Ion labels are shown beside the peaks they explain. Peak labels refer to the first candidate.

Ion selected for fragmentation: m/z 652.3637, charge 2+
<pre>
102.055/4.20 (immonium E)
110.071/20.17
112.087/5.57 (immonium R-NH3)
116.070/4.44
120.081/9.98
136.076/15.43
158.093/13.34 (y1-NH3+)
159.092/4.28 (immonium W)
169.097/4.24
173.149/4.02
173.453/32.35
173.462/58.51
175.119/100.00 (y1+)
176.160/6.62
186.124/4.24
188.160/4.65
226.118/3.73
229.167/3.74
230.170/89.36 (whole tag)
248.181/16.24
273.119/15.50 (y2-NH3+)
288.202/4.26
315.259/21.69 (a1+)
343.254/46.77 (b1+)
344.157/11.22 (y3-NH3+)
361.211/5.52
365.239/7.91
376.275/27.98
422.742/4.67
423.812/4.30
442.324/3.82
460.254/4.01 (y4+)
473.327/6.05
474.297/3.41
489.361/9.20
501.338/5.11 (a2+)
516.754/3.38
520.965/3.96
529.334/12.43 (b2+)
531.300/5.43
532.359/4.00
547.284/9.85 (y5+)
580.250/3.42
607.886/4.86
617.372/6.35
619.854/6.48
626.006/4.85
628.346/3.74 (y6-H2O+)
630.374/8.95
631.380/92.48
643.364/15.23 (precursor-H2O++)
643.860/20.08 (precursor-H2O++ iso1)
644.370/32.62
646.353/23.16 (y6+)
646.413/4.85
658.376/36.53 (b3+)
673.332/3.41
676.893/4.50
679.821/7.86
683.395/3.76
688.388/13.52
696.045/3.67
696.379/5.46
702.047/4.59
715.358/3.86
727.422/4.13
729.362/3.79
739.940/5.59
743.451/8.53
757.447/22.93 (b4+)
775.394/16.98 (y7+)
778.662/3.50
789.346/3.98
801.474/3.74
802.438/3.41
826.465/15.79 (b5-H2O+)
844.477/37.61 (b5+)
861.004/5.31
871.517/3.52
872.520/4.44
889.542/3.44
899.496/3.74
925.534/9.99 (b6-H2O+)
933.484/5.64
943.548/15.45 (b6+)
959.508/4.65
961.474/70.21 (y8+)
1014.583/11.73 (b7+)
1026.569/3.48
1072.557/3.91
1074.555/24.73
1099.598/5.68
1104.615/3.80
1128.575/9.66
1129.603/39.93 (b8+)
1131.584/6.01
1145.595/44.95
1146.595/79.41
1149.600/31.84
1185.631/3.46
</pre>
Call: [TMT6plex]-LWEVSVADR
Certainty: confident
Competing matches: none in contention
Formula: C56[13C]4H95N14[15N]O17
Monoisotopic mass: 1302.7135 Da
Precursor mass error: -0.5 ppm
Explained intensity: 47%
Bonds covered: 8 of 8
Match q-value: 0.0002
From protein: NF-kappa-B inhibitor-interacting Ras-like protein 2 (NKIRAS2, Q9NYR9)
Position in protein: 146-154
Protein's organism: Homo sapiens
Precursor neutral mass: 1302.713 Da
Residues whose order the peaks leave open: none

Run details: This sample is of Homo sapiens origin. Sample details: material: sperm from semen; clinical group: normal. Digest: trypsin. Acquisition: HCD on Orbitrap Fusion.